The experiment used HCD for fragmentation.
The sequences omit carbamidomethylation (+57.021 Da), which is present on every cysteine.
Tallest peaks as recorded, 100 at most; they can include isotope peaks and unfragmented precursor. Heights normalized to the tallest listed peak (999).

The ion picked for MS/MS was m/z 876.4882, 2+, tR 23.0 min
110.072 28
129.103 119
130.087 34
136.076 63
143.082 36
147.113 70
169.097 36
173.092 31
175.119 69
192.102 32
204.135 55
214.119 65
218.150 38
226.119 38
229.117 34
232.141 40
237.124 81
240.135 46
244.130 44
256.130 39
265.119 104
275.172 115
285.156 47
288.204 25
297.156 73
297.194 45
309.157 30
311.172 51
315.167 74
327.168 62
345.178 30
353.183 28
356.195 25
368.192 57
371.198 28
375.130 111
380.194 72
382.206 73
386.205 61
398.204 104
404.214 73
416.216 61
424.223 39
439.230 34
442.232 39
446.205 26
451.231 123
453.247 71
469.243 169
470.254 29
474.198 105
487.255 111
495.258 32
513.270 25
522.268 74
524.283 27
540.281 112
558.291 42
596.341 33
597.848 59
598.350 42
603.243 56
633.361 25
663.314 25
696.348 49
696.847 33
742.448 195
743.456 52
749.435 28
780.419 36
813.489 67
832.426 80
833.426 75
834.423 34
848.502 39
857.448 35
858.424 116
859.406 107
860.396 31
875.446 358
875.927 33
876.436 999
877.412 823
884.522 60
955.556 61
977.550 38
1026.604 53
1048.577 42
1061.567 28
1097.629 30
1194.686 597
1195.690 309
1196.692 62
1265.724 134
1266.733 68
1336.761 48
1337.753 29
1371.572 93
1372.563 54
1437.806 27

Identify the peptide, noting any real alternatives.
AAATTAAPAAAAAPAKVEAK
Match confidence: 99%

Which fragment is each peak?
y(1)-H2O 129.103 | y(1)-NH3 130.087 | b(2) 143.082 | y(1) 147.113 | int(AP) 169.097 | int(AT) 173.092 | b(3) 214.119 | y(2) 218.150 | int(AAT-H2O) 226.119 | int(VE) 229.117 | int(AAP) 240.135 | int(AAT) 244.130 | int(AAAA) 285.156 | b(4)-H2O 297.156 | int(PAK) 297.194 | int(AAPA) 311.172 | b(4) 315.167 | int(AATT) 345.178 | b(5)-H2O 398.204 | b(5) 416.216 | int(PAAAAA) 453.247 | b(6)-H2O 469.243 | b(6) 487.255 | b(7)-H2O 540.281 | b(7) 558.291 | int(PAKVEA) 596.341 | y(13)++ 597.848 | y(13)++ isotope 598.350 | y(14)++ 633.361 | y(7) 742.448 | y(7) isotope 743.456 | y(8) 813.489 | y(9) 884.522 | y(10) 955.556 | y(11) 1026.604 | y(12) 1097.629 | y(13) 1194.686 | y(13) isotope 1195.690 | y(13) 2nd isotope 1196.692 | y(14) 1265.724 | y(14) isotope 1266.733 | y(15) 1336.761 | y(15) isotope 1337.753 | y(16) 1437.806

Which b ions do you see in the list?
b2, b3, b4, b5, b6 and b7.

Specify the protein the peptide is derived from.
Large ribosomal subunit protein uL10 (RPLP0, P05388), residues 282 to 301.